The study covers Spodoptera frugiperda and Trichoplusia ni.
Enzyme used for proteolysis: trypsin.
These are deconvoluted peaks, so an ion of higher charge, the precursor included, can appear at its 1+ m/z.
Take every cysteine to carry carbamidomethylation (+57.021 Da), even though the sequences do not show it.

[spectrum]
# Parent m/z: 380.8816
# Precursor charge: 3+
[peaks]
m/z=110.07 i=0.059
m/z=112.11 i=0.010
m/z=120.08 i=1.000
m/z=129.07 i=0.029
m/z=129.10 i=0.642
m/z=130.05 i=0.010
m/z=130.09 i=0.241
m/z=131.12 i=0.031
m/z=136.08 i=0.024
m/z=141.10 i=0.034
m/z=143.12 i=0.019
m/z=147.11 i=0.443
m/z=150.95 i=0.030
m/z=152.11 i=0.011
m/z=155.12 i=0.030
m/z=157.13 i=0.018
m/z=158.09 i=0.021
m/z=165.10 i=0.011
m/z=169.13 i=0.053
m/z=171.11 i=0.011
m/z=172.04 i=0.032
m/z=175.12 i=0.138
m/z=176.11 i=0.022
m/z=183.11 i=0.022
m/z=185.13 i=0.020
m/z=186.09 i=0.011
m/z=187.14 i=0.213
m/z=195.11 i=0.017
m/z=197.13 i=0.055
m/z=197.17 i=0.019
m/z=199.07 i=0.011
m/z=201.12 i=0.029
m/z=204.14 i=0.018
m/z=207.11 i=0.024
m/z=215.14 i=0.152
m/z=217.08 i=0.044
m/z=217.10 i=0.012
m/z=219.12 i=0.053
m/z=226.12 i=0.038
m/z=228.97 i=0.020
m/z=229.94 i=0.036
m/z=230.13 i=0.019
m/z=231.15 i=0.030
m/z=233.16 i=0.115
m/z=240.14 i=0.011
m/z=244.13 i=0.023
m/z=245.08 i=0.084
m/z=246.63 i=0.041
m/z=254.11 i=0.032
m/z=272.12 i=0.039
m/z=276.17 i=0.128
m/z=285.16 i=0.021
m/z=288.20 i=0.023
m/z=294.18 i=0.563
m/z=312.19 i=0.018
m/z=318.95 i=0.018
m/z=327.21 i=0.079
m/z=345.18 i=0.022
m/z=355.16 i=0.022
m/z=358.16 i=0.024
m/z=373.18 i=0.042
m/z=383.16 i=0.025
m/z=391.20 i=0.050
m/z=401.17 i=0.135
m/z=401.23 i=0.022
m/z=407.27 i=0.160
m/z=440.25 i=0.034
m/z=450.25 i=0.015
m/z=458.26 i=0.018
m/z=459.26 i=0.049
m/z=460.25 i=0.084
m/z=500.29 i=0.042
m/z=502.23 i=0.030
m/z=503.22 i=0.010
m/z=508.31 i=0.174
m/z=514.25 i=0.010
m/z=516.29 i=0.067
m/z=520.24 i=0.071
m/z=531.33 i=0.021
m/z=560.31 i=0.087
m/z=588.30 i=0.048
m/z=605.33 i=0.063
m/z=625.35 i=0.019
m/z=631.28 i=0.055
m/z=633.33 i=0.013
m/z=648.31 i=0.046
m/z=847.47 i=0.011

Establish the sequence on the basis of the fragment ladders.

Charge 3+ and m/z 380.8816 put the neutral mass of the precursor at 1139.623 Da.

y ladder from the C-terminus, baseline water + proton = 19.018:
y1 147.11: +128.09 = K
y2 294.18: +147.07 = F
y3 407.27: +113.09 = L/I
y4 508.31: +101.04 = T
Delta (MH+ - last y): 632.32 = a stretch that the mass alone does not identify

b ladder from the N-terminus, baseline proton = 1.007:
b2 276.17: +275.16 = possibly F + K (order not shown)
b3 391.20: +115.03 = D
b4 520.24: +129.04 = E
b5 633.33: +113.09 = L/I

These singly charged ions give only part of the sequence: <275.16>DELTLFK. Leu and Ile weigh the same, so both are written L.

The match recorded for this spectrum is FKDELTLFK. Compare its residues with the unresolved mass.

275.16: FK, 275.163 by calculation
Peptide mass: 1139.623 Da (calculated).

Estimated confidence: confident
Annotated peaks:
120.08,immonium F
129.10,y1-H2O
130.09,y1-NH3
147.11,y1
187.14,int(LT-CO)
197.13,int(LT-H2O)
204.14,y3^2+
215.14,int(LT)
217.08,int(DE-CO)
244.13,int(KD)
245.08,int(DE)
276.17,b2
294.18,y2
358.16,int(DEL)
391.20,b3
407.27,y3
502.23,b4-H2O
508.31,y4
520.24,b4
605.33,a5
633.33,b5